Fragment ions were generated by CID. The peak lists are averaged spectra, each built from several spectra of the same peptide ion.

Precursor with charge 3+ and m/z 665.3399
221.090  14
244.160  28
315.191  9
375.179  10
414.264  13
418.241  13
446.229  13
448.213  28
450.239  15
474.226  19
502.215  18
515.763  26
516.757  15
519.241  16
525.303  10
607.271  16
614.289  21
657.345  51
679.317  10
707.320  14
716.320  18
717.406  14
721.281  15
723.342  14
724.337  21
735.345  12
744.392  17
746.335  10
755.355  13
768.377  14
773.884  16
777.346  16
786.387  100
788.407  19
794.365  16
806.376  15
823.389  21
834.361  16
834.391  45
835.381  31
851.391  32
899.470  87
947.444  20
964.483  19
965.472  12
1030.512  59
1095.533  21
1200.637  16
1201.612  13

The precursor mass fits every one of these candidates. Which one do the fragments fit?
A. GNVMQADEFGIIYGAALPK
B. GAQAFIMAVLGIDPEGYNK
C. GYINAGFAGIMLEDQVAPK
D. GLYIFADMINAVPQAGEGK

Option C. b and y ions matched: 2 for A, 1 for B, 19 for C and 0 for D.

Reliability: very high, 99%
Identified fragments: 244.160 is y2; 315.191 is y3; 414.264 is y4; 657.345 is y6; 786.387 is y7; 899.470 is y8; 450.239 is y8++; 1030.512 is y9; 515.763 is y9++; 1200.637 is y11; 773.884 is y15++; 221.090 is b2; 448.213 is b4; 519.241 is b5; 723.342 is b7; 794.365 is b8; 851.391 is b9; 964.483 is b10; 1095.533 is b11; 525.303 is y5-NH3; 768.377 is y7-H2O; 502.215 is b5-NH3; 777.346 is b8-NH3; 834.391 is b9-NH3; 947.444 is b10-NH3; 823.389 is a9; 835.381 is b9-NH3 M+1; 965.472 is b10 M+1